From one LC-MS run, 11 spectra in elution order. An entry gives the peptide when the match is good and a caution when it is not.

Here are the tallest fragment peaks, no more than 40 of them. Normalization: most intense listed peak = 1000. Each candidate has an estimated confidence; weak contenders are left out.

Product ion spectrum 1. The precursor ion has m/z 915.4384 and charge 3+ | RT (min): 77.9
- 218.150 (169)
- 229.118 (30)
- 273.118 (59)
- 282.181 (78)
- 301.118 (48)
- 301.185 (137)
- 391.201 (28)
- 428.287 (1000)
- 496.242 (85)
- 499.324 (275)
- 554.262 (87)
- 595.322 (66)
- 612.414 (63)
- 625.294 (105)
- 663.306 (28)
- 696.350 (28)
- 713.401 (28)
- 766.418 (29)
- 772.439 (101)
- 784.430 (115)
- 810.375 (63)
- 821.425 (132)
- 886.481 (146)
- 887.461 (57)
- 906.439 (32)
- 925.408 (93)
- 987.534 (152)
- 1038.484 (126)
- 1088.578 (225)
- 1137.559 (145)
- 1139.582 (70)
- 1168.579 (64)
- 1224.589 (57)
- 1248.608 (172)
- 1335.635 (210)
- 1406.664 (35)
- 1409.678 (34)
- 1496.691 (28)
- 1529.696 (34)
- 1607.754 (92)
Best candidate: FDKYAGQDIVSNASC[Carbamidomethyl]TTNC[Carbamidomethyl]LAPLAK - confident, 99%
Modifications: carbamidomethylation on C15 and carbamidomethylation on C19 | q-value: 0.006 | Protein match: Glyceraldehyde-3-phosphate dehydrogenase A (gapA, P0A9B4)
Peak annotations:
- 218.150 (169) <y2>
- 229.118 (30) <int. DI>
- 273.118 (59) <int. SNA>
- 282.181 (78) <int. LAP>
- 301.118 (48) <none>
- 301.185 (137) <none>
- 391.201 (28) <b3>
- 428.287 (1000) <y4>
- 496.242 (85) <none>
- 499.324 (275) <y5>
- 554.262 (87) <b4>
- 595.322 (66) <none>
- 612.414 (63) <y6>
- 625.294 (105) <b5>
- 663.306 (28) <none>
- 696.350 (28) <none>
- 713.401 (28) <none>
- 766.418 (29) <none>
- 772.439 (101) <y7>
- 784.430 (115) <none>
- 810.375 (63) <b7>
- 821.425 (132) <none>
- 886.481 (146) <y8>
- 887.461 (57) <none>
- 906.439 (32) <none>
- 925.408 (93) <b8>
- 987.534 (152) <y9>
- 1038.484 (126) <b9>
- 1088.578 (225) <y10>
- 1137.559 (145) <b10>
- 1139.582 (70) <none>
- 1168.579 (64) <none>
- 1224.589 (57) <b11>
- 1248.608 (172) <y11>
- 1335.635 (210) <y12>
- 1406.664 (35) <y13>
- 1409.678 (34) <b13>
- 1496.691 (28) <b14>
- 1529.696 (34) <none>
- 1607.754 (92) <y15>

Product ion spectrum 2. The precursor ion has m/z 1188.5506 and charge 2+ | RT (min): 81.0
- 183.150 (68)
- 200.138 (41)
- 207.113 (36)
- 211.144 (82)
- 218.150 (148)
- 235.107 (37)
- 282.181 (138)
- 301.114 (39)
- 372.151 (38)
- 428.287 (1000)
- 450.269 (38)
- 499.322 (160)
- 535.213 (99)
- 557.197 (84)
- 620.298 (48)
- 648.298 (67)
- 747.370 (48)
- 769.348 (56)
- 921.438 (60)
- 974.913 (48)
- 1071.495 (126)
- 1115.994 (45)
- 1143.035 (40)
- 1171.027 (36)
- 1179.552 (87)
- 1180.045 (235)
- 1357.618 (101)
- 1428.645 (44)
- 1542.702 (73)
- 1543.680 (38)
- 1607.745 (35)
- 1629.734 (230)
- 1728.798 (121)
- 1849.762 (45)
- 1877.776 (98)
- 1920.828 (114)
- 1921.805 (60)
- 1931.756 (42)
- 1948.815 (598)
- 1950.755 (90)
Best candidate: no reliable match

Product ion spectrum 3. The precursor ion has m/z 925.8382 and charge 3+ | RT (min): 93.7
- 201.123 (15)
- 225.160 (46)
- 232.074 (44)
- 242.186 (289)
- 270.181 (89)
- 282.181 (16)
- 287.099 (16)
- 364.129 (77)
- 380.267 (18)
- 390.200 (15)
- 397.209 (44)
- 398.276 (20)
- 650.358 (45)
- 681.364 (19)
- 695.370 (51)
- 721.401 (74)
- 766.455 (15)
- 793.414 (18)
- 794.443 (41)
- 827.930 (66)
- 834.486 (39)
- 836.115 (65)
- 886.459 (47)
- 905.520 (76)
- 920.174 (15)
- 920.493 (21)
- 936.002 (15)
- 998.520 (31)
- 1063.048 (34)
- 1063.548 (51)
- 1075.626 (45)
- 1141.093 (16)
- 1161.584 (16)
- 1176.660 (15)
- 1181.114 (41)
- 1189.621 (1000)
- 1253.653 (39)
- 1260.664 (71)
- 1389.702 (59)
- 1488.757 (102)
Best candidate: GVLKPGVELVEPTSGNTGIALAYVAAAR with a sodium ion in place of a proton (+21.982 Da); the site is not settled - possible, 40%
Peak annotations:
- 201.123 (15) <none>
- 225.160 (46) <none>
- 232.074 (44) <none>
- 242.186 (289) <a3>
- 270.181 (89) <b3>
- 282.181 (16) <none>
- 287.099 (16) <none>
- 364.129 (77) <none>
- 380.267 (18) <b4-H2O>
- 390.200 (15) <none>
- 397.209 (44) <none>
- 398.276 (20) <b4>
- 650.358 (45) <y6>
- 681.364 (19) <none>
- 695.370 (51) <none>
- 721.401 (74) <y7>
- 766.455 (15) <none>
- 793.414 (18) <none>
- 794.443 (41) <none>
- 827.930 (66) <none>
- 834.486 (39) <y8>
- 836.115 (65) <y25 3+>
- 886.459 (47) <none>
- 905.520 (76) <y9>
- 920.174 (15) <none>
- 920.493 (21) <none>
- 936.002 (15) <b19 2+>
- 998.520 (31) <y20 2+>
- 1063.048 (34) <y21 2+>
- 1063.548 (51) <y21 2+ isotope>
- 1075.626 (45) <y11>
- 1141.093 (16) <y23 2+>
- 1161.584 (16) <none>
- 1176.660 (15) <none>
- 1181.114 (41) <y24-NH3 2+>
- 1189.621 (1000) <y24 2+>
- 1253.653 (39) <none>
- 1260.664 (71) <none>
- 1389.702 (59) <none>
- 1488.757 (102) <none>

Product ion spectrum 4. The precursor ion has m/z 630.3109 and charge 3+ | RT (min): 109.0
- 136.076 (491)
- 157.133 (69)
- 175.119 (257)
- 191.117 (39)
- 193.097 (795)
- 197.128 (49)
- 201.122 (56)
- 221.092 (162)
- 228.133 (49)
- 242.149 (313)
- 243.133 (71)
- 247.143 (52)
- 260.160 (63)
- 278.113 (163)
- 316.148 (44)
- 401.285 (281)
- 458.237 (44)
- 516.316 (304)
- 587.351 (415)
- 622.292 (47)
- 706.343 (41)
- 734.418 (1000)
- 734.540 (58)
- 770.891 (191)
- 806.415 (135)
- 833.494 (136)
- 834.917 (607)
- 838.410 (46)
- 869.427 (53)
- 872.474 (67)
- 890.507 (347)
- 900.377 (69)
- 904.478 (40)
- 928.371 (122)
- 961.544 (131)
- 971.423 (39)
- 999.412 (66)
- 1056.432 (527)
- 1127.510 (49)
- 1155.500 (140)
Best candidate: GYGAGNDVTAAGVFADLLR, carrying a sodium ion in place of a proton (+21.982 Da) at an undetermined site - probable, 90%
Protein match: Bifunctional aspartokinase/homoserine dehydrogenase 1 (thrA, P00561)
Peak annotations:
- 136.076 (491) <imm(Y)>
- 157.133 (69) <none>
- 175.119 (257) <y1>
- 191.117 (39) <none>
- 193.097 (795) <a2>
- 197.128 (49) <none>
- 201.122 (56) <int. VT>
- 221.092 (162) <b2>
- 228.133 (49) <int. AGV>
- 242.149 (313) <none>
- 243.133 (71) <none>
- 247.143 (52) <int. VF>
- 260.160 (63) <none>
- 278.113 (163) <b3>
- 316.148 (44) <none>
- 401.285 (281) <y3>
- 458.237 (44) <none>
- 516.316 (304) <y4>
- 587.351 (415) <y5>
- 622.292 (47) <none>
- 706.343 (41) <none>
- 734.418 (1000) <y6>
- 734.540 (58) <none>
- 770.891 (191) <y15 2+>
- 806.415 (135) <y16 2+>
- 833.494 (136) <y7>
- 834.917 (607) <y17 2+>
- 838.410 (46) <none>
- 869.427 (53) <none>
- 872.474 (67) <none>
- 890.507 (347) <y8>
- 900.377 (69) <a10>
- 904.478 (40) <none>
- 928.371 (122) <b10>
- 961.544 (131) <y9>
- 971.423 (39) <a11>
- 999.412 (66) <b11>
- 1056.432 (527) <b12>
- 1127.510 (49) <a13>
- 1155.500 (140) <b13>

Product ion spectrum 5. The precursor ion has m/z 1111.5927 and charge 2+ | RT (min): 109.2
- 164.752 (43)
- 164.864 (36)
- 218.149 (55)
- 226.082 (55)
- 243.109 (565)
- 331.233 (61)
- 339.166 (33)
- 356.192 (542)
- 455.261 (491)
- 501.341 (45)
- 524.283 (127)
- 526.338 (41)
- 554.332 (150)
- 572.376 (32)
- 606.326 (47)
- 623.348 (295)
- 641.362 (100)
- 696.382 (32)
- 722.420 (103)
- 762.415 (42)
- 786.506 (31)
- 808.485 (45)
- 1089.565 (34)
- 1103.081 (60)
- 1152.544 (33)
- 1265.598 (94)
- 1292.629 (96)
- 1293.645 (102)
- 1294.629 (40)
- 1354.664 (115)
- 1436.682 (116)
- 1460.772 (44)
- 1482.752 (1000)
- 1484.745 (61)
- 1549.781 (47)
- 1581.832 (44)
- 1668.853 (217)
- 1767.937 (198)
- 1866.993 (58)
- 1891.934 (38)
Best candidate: NQLVVSVPSGNFGDLTAGLLAK with a sodium ion in place of a proton (+21.982 Da); the site is not settled - probable, 90%
Protein match: Threonine synthase (thrC, P00934)
Peak annotations:
- 164.752 (43) <none>
- 164.864 (36) <none>
- 218.149 (55) <y2>
- 226.082 (55) <b2-NH3>
- 243.109 (565) <b2>
- 331.233 (61) <y3>
- 339.166 (33) <b3-NH3>
- 356.192 (542) <b3>
- 455.261 (491) <b4>
- 501.341 (45) <y5>
- 524.283 (127) <none>
- 526.338 (41) <a5>
- 554.332 (150) <b5>
- 572.376 (32) <y6>
- 606.326 (47) <none>
- 623.348 (295) <b6-H2O>
- 641.362 (100) <b6>
- 696.382 (32) <none>
- 722.420 (103) <b7-H2O>
- 762.415 (42) <none>
- 786.506 (31) <y8>
- 808.485 (45) <none>
- 1089.565 (34) <none>
- 1103.081 (60) <p-NH3 2+>
- 1152.544 (33) <none>
- 1265.598 (94) <none>
- 1292.629 (96) <none>
- 1293.645 (102) <none>
- 1294.629 (40) <none>
- 1354.664 (115) <none>
- 1436.682 (116) <b14>
- 1460.772 (44) <none>
- 1482.752 (1000) <y15>
- 1484.745 (61) <none>
- 1549.781 (47) <b15>
- 1581.832 (44) <y16>
- 1668.853 (217) <y17>
- 1767.937 (198) <y18>
- 1866.993 (58) <y19>
- 1891.934 (38) <b19>

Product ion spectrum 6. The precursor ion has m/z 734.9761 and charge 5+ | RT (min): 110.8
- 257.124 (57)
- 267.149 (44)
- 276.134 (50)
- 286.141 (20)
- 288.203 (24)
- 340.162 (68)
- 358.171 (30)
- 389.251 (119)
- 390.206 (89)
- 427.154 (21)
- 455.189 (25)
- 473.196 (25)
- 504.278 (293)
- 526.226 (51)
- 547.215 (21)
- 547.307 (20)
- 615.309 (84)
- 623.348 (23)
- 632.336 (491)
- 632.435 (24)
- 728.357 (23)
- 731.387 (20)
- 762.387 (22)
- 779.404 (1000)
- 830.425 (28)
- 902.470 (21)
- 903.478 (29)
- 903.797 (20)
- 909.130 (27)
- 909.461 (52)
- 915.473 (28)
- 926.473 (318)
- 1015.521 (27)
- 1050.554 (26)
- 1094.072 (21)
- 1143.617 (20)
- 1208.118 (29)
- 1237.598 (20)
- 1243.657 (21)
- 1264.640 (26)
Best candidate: AGAGTDAAIDSLKPYLDKGDIIIDGGNTFFQDTIR selected as M+2 - probable, 90%
Modifications: none | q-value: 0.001 | Protein match: 6-phosphogluconate dehydrogenase, decarboxylating (gnd, P00350)
Peak annotations:
- 257.124 (57) <b4>
- 267.149 (44) <none>
- 276.134 (50) <int. FQ>
- 286.141 (20) <int. GDI>
- 288.203 (24) <y2>
- 340.162 (68) <b5-H2O>
- 358.171 (30) <b5>
- 389.251 (119) <y3>
- 390.206 (89) <y6 2+>
- 427.154 (21) <none>
- 455.189 (25) <b6-H2O>
- 473.196 (25) <b6>
- 504.278 (293) <y4>
- 526.226 (51) <b7-H2O>
- 547.215 (21) <none>
- 547.307 (20) <none>
- 615.309 (84) <y5-NH3>
- 623.348 (23) <none>
- 632.336 (491) <y5>
- 632.435 (24) <none>
- 728.357 (23) <b9>
- 731.387 (20) <none>
- 762.387 (22) <none>
- 779.404 (1000) <y6>
- 830.425 (28) <none>
- 902.470 (21) <none>
- 903.478 (29) <none>
- 903.797 (20) <none>
- 909.130 (27) <none>
- 909.461 (52) <none>
- 915.473 (28) <none>
- 926.473 (318) <y7>
- 1015.521 (27) <none>
- 1050.554 (26) <none>
- 1094.072 (21) <none>
- 1143.617 (20) <none>
- 1208.118 (29) <none>
- 1237.598 (20) <y11-H2O>
- 1243.657 (21) <none>
- 1264.640 (26) <b26 2+>

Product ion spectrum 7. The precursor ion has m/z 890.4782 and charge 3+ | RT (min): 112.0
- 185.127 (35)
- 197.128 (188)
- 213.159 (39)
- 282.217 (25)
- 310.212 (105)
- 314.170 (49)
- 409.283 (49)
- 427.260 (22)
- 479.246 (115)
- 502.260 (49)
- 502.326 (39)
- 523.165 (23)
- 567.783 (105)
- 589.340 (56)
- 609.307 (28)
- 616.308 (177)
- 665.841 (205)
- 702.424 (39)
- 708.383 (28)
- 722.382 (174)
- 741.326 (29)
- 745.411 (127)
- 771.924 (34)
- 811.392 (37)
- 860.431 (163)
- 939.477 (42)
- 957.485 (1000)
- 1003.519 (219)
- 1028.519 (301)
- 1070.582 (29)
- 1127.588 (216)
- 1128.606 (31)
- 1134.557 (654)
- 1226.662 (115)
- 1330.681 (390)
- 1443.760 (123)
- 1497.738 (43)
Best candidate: HGPLALIDADMPVIVVAPN[Deamidated]NELLEK - probable, 90%; else HGPLALIDADMPVIVVAPNN[Deamidated]ELLEK - unlikely, 5%
Modifications: deamidation on N19 | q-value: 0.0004 | Protein match: Glutamine--fructose-6-phosphate aminotransferase [isomerizing] (glmS, Q8XEG2)
Peak annotations, taking the likeliest candidate:
- 185.127 (35) <int. LA>
- 197.128 (188) <int. PV>
- 213.159 (39) <int. VI>
- 282.217 (25) <none>
- 310.212 (105) <int. PVI>
- 314.170 (49) <none>
- 409.283 (49) <none>
- 427.260 (22) <none>
- 479.246 (115) <y8 2+>
- 502.260 (49) <b10 2+>
- 502.326 (39) <y4>
- 523.165 (23) <none>
- 567.783 (105) <b11 2+>
- 589.340 (56) <b6>
- 609.307 (28) <none>
- 616.308 (177) <b12 2+>
- 665.841 (205) <b13 2+>
- 702.424 (39) <b7>
- 708.383 (28) <none>
- 722.382 (174) <b14 2+>
- 741.326 (29) <none>
- 745.411 (127) <y6>
- 771.924 (34) <b15 2+>
- 811.392 (37) <none>
- 860.431 (163) <y7>
- 939.477 (42) <y8-H2O>
- 957.485 (1000) <y8>
- 1003.519 (219) <b10>
- 1028.519 (301) <y9>
- 1070.582 (29) <none>
- 1127.588 (216) <y10>
- 1128.606 (31) <none>
- 1134.557 (654) <b11>
- 1226.662 (115) <y11>
- 1330.681 (390) <b13>
- 1443.760 (123) <b14>
- 1497.738 (43) <none>

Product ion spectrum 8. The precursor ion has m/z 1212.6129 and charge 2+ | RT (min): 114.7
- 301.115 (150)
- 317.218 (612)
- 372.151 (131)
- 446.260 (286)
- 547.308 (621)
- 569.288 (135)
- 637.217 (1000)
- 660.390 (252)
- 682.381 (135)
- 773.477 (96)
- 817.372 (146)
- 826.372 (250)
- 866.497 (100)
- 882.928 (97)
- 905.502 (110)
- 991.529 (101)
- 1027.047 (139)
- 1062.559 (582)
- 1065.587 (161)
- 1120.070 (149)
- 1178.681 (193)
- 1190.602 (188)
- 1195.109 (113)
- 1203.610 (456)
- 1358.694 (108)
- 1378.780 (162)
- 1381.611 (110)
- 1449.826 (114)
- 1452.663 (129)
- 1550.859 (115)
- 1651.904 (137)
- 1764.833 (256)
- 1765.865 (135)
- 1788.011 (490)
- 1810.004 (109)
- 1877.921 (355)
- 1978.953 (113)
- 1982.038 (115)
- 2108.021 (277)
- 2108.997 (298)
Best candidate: unknown

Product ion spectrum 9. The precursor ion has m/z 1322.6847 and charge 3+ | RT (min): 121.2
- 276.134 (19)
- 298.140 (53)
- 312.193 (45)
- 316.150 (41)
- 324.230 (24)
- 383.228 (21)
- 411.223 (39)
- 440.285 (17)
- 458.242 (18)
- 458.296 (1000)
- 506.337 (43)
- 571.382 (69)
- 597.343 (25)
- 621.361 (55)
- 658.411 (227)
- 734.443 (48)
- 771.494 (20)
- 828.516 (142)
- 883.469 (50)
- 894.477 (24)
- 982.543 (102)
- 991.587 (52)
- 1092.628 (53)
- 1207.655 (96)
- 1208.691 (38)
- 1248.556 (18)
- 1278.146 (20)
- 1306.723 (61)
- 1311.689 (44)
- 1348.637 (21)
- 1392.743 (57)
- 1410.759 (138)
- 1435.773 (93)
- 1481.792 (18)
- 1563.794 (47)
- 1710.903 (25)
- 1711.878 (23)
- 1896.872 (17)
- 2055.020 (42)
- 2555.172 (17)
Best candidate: LDSIPLIC[Carbamidomethyl]ITGQVPASMIGTDAFQEVDTYGISIPITK selected as M+2 - probable, 90%
Modifications: carbamidomethylation on C8 | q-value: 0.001 | Protein match: Acetolactate synthase isozyme 1 large subunit (ilvB, P08142)
Peak annotations:
- 276.134 (19) <int. FQ>
- 298.140 (53) <b3-H2O>
- 312.193 (45) <int. PIT>
- 316.150 (41) <b3>
- 324.230 (24) <int. IPL>
- 383.228 (21) <none>
- 411.223 (39) <b4-H2O>
- 440.285 (17) <y4-H2O>
- 458.242 (18) <none>
- 458.296 (1000) <y4>
- 506.337 (43) <none>
- 571.382 (69) <y5>
- 597.343 (25) <int. PLIC[Carbamidomethyl]I>
- 621.361 (55) <b6-H2O>
- 658.411 (227) <y6>
- 734.443 (48) <b7-H2O>
- 771.494 (20) <y7>
- 828.516 (142) <y8>
- 883.469 (50) <none>
- 894.477 (24) <b8-H2O>
- 982.543 (102) <none>
- 991.587 (52) <y9>
- 1092.628 (53) <y10>
- 1207.655 (96) <y11>
- 1208.691 (38) <none>
- 1248.556 (18) <none>
- 1278.146 (20) <none>
- 1306.723 (61) <y12>
- 1311.689 (44) <b12>
- 1348.637 (21) <none>
- 1392.743 (57) <b13-H2O>
- 1410.759 (138) <b13>
- 1435.773 (93) <y13>
- 1481.792 (18) <none>
- 1563.794 (47) <none>
- 1710.903 (25) <y15>
- 1711.878 (23) <none>
- 1896.872 (17) <none>
- 2055.020 (42) <y19>
- 2555.172 (17) <none>

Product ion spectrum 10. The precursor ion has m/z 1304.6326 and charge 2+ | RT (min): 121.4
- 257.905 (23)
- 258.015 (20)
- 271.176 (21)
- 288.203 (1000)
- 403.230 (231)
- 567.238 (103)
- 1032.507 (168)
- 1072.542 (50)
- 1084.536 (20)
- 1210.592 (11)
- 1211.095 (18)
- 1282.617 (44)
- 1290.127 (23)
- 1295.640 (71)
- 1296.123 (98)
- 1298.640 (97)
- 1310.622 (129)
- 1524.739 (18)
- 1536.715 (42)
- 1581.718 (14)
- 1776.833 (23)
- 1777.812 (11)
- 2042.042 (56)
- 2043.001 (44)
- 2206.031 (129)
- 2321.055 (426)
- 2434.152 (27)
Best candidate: STGIADTVLFGPEPEFFLFDDIR and a sodium ion in place of a proton (+21.982 Da), position not fixed by the fragments - possible, 40%
Peak annotations:
- 257.905 (23) <none>
- 258.015 (20) <none>
- 271.176 (21) <y2-NH3>
- 288.203 (1000) <y2>
- 403.230 (231) <y3>
- 567.238 (103) <b6>
- 1032.507 (168) <none>
- 1072.542 (50) <y8>
- 1084.536 (20) <b11>
- 1210.592 (11) <y21 2+>
- 1211.095 (18) <y21 2+ isotope>
- 1282.617 (44) <none>
- 1290.127 (23) <none>
- 1295.640 (71) <p-H2O 2+>
- 1296.123 (98) <p-NH3 2+>
- 1298.640 (97) <y10>
- 1310.622 (129) <b13>
- 1524.739 (18) <y12>
- 1536.715 (42) <b15>
- 1581.718 (14) <none>
- 1776.833 (23) <none>
- 1777.812 (11) <none>
- 2042.042 (56) <y17>
- 2043.001 (44) <none>
- 2206.031 (129) <b20>
- 2321.055 (426) <b21>
- 2434.152 (27) <b22>

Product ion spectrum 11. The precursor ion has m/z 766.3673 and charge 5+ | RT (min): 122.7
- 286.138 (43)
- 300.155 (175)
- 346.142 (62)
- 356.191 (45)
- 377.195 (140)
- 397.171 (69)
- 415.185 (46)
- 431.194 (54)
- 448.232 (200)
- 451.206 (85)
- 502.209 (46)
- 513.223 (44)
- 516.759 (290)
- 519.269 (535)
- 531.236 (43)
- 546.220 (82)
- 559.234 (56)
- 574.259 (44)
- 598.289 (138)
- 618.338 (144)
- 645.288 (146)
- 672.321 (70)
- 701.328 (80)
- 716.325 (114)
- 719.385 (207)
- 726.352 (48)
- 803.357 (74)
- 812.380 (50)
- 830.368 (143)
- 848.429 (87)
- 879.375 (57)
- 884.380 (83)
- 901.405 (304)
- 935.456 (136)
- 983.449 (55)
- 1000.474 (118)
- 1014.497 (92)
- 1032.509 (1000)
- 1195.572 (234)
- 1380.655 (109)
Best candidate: AEVMDVANAVLDGTDAVMLSAETAAGQYPSETVAAMAR selected as M+2 - confident, 99%
Modifications: none | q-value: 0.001 | Protein match: Pyruvate kinase II (pykA, P21599)
Peak annotations:
- 286.138 (43) <int. DVA>
- 300.155 (175) <b3>
- 346.142 (62) <int. VMD>
- 356.191 (45) <int. VANA>
- 377.195 (140) <y3>
- 397.171 (69) <none>
- 415.185 (46) <none>
- 431.194 (54) <b4>
- 448.232 (200) <y4>
- 451.206 (85) <none>
- 502.209 (46) <none>
- 513.223 (44) <none>
- 516.759 (290) <y10 2+>
- 519.269 (535) <y5>
- 531.236 (43) <none>
- 546.220 (82) <b5>
- 559.234 (56) <none>
- 574.259 (44) <none>
- 598.289 (138) <y11 2+>
- 618.338 (144) <y6>
- 645.288 (146) <b6>
- 672.321 (70) <none>
- 701.328 (80) <none>
- 716.325 (114) <b7>
- 719.385 (207) <y7>
- 726.352 (48) <y14 2+>
- 803.357 (74) <none>
- 812.380 (50) <none>
- 830.368 (143) <b8>
- 848.429 (87) <y8>
- 879.375 (57) <none>
- 884.380 (83) <b9-NH3>
- 901.405 (304) <b9>
- 935.456 (136) <y9>
- 983.449 (55) <b10-NH3>
- 1000.474 (118) <b10>
- 1014.497 (92) <y10-H2O>
- 1032.509 (1000) <y10>
- 1195.572 (234) <y11>
- 1380.655 (109) <y13>

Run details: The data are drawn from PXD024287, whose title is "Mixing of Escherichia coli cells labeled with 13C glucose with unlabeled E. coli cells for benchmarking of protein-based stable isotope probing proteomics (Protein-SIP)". Species: Escherichia coli. Benchmark for protein-based stable isotope probing (Protein-SIP) algorithms. Escherichia coli was grown to near-complete labeling on M9 glucose in which 1% or 10% of the glucose was single-carbon (13C2) or fully labeled (13C1-6) 13C glucose, in triplicate cultures. Labeled cells were then mixed with unlabeled cells at fixed ratios (50% to 99% unlabeled) to test quantification of partial labeling. The enzyme used for digestion was trypsin. Acquisition details: instrument Q Exactive Plus, fragmentation HCD.